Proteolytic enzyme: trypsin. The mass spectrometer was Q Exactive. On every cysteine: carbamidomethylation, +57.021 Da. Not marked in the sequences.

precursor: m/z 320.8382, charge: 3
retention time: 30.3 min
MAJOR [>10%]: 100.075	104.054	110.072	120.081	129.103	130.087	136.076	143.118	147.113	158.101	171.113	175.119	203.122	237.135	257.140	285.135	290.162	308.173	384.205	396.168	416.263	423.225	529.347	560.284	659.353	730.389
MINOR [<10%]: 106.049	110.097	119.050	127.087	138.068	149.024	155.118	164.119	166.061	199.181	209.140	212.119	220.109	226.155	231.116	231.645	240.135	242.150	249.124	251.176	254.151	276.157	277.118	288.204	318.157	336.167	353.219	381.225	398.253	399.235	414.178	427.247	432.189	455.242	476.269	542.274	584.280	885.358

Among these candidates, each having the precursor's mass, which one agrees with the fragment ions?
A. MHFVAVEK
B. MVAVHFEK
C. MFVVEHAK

Answer: B
In terms of matched b and y ions, the counts are 2 for A, 8 for B and 1 for C.

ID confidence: 99%
Interpreted peaks: 104.054 [immonium M], 110.072 [immonium H], 120.081 [immonium F], 129.103 [y1-H2O], 130.087 [y1-NH3], 143.118 [int(VA-CO)], 147.113 [y1], 171.113 [int(VA)], 203.122 [a2], 209.140 [int(VH-CO)], 212.119 [y3^2], 231.116 [b2], 237.135 [int(VH)], 249.124 [int(FE-CO)], 257.140 [int(HF-CO)], 276.157 [y2], 277.118 [int(FE)], 285.135 [int(HF)], 308.173 [int(AVH)], 384.205 [int(VHF)], 396.168 [int(HFE-H2O)], 414.178 [int(HFE)], 423.225 [y3], 455.242 [int(AVHF)], 542.274 [y4-H2O], 560.284 [y4], 659.353 [y5], 730.389 [y6]